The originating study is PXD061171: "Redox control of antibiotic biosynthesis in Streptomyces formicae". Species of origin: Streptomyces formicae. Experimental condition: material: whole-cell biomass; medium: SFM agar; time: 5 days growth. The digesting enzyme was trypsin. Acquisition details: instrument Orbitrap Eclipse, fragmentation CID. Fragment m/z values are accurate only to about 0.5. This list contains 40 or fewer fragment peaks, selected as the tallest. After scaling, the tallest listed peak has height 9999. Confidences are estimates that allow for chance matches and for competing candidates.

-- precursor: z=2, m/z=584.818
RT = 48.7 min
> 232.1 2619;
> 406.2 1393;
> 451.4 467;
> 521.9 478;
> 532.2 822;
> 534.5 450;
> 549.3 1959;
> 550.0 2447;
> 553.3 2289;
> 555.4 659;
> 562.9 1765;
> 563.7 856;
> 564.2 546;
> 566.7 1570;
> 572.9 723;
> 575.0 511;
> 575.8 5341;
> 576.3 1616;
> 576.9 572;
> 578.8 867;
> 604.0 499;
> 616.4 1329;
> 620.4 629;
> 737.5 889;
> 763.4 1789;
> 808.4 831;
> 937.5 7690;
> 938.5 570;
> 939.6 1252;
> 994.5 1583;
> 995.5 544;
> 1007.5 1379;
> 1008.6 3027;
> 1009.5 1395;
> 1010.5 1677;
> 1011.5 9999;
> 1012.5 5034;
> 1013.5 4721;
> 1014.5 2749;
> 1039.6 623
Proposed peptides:
#1 [TMTpro]-TFPSAEGR	very strong, 99%
Modified residues: a TMTpro tag on the N-terminus
Elemental formula: C45[13C]7H82N12[15N]2O16
Monoisotopic mass: 1167.6209 Da
Explained intensity: 35%
Cleavages seen: 6 of 7
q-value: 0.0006
From protein: D-inositol 3-phosphate glycosyltransferase (KY5_1645c, A0A291Q597)
Residues: 81-88
Observed mass: 1167.621 Da
Stretches of unproven order: P3-S4
Matched peaks:
> 232.1 2619 [y2];
> 406.2 1393 [b1];
> 451.4 467 [n/a];
> 521.9 478 [n/a];
> 532.2 822 [n/a];
> 534.5 450 [n/a];
> 549.3 1959 [n/a];
> 550.0 2447 [n/a];
> 553.3 2289 [b2];
> 555.4 659 [n/a];
> 562.9 1765 [n/a];
> 563.7 856 [n/a];
> 564.2 546 [n/a];
> 566.7 1570 [n/a];
> 572.9 723 [n/a];
> 575.0 511 [n/a];
> 575.8 5341 [prec-H2O^2+];
> 576.3 1616 [n/a];
> 576.9 572 [n/a];
> 578.8 867 [n/a];
> 604.0 499 [n/a];
> 616.4 1329 [y6];
> 620.4 629 [n/a];
> 737.5 889 [b4];
> 763.4 1789 [y7];
> 808.4 831 [b5];
> 937.5 7690 [b6];
> 938.5 570 [b6 isotope];
> 939.6 1252 [n/a];
> 994.5 1583 [b7];
> 995.5 544 [b7 isotope];
> 1007.5 1379 [n/a];
> 1008.6 3027 [n/a];
> 1009.5 1395 [n/a];
> 1010.5 1677 [n/a];
> 1011.5 9999 [n/a];
> 1012.5 5034 [n/a];
> 1013.5 4721 [n/a];
> 1014.5 2749 [n/a];
> 1039.6 623 [n/a]